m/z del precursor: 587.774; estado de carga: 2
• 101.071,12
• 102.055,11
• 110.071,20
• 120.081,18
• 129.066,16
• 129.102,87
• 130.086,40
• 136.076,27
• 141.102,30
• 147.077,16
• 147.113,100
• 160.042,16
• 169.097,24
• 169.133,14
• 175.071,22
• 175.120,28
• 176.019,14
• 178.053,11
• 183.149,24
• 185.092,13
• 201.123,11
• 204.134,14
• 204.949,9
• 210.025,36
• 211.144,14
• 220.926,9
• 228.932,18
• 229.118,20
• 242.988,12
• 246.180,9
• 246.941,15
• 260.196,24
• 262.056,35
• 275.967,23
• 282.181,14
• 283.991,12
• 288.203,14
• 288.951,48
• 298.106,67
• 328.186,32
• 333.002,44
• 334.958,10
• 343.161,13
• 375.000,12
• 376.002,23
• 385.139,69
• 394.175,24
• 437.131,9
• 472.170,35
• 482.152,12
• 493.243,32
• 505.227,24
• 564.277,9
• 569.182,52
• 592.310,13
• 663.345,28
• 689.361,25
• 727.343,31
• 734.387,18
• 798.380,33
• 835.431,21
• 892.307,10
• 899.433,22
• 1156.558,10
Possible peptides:
- SSTTAYM[Oxidation]ELR | high, 90%
Elemental formula: C48H79N13O19S
Cleavages seen: 7 of 9
Protein: Igh protein (Igh, Q4VAB6)
Location: 94-103
Species: Mus musculus
Measured neutral mass: 1173.533 Da
Residues whose order the peaks leave open: M7-E8
Peaks accounted for: 102.055 imm E | 136.076 imm Y | 147.077 a2 | 175.071 b2 | 175.120 y1 | 288.203 y2 | 564.277 y4 | 663.345 y5-CH4SO | 727.343 y5 | 734.387 y6-CH4SO | 798.380 y6 | 835.431 y7-CH4SO | 899.433 y7

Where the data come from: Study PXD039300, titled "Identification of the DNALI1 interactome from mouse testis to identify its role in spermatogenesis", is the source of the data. Species sampled: Mus musculus. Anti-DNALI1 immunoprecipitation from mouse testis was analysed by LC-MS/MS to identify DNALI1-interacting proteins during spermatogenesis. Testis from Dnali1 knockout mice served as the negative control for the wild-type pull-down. Recorded for this sample: material: testis; genotype: wild type; treatment: anti-DNALI1 immunoprecipitation; extract: anti-DNALI1 immunoprecipitate; method: Orbitrap Fusion HCD DDA. enzyme=trypsin. Fragments with a clear isotope pattern were recalculated as singly charged ions.